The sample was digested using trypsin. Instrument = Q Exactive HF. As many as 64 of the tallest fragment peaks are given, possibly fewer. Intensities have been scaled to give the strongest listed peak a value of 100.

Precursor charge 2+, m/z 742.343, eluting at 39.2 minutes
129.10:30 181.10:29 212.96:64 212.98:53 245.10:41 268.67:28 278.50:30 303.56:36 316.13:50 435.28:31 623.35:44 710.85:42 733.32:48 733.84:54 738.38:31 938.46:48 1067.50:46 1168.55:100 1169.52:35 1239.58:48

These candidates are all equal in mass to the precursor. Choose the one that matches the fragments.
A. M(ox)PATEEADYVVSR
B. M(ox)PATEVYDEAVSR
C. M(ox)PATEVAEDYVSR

Answer: A
In terms of matched b and y ions, the counts are 8 for A, 6 for B and 6 for C.

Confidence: almost certain
Labelled peaks: y5 623.35; y6 738.38; y8 938.46; y9 1067.50; y10 1168.55; y11 1239.58; b2 245.10; b3 316.13; b2-CH4SO 181.10